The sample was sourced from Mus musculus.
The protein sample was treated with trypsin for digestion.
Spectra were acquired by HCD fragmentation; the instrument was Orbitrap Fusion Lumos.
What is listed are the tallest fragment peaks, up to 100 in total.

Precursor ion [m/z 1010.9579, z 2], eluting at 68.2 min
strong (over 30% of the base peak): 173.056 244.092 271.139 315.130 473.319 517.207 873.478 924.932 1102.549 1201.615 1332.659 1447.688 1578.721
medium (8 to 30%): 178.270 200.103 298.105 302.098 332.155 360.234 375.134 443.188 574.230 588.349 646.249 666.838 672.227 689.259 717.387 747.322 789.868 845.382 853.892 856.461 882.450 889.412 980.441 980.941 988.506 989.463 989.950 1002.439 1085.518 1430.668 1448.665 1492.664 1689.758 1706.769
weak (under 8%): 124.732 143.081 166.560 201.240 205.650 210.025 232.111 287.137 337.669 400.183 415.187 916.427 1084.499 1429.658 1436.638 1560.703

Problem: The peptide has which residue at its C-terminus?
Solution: Lysine, symbol K.

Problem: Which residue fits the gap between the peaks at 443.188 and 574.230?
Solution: The peaks are 131.042 apart, matching methionine (M) with residue mass 131.040.

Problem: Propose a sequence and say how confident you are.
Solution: [+43.0058]-EAAQMDMVNDGVEDLRGK
Confidence: 90%
Other candidates: none found

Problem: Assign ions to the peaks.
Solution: 143.081 -> internal AA; 173.056 -> b1; 200.103 -> internal AQ; 244.092 -> b2; 271.139 -> internal AAQ; 287.137 -> a3; 315.130 -> b3; 360.234 -> y3; 375.134 -> internal QMD; 443.188 -> b4; 473.319 -> y4; 574.230 -> b5; 588.349 -> y5; 666.838 -> y12++; 672.227 -> b6-NH3; 689.259 -> b6; 717.387 -> y6; 789.868 -> y14++; 845.382 -> y15-NH3++; 853.892 -> y15++; 873.478 -> y8; 889.412 -> y16++; 916.427 -> y17-NH3++; 924.932 -> y17++; 988.506 -> y9; 1002.439 -> prec-NH3++; 1085.518 -> y10-NH3; 1102.549 -> y10; 1201.615 -> y11; 1332.659 -> y12; 1430.668 -> y13-NH3; 1447.688 -> y13; 1560.703 -> y14-H2O; 1578.721 -> y14; 1689.758 -> y15-NH3; 1706.769 -> y15

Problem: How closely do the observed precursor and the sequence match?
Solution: theoretical_mz=1010.9568; error=+1.1 ppm.

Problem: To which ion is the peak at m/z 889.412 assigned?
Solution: The peak at m/z 889.412 is y16++: the last 16 residues (AQMDMVNDGVEDLRGK), charge 2+.

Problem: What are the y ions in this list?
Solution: y3, y4, y5, y6, y8, y9, y10, y11, y12, y13, y14, y15, y16 and y17.

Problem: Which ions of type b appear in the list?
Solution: b1, b2, b3, b4, b5 and b6.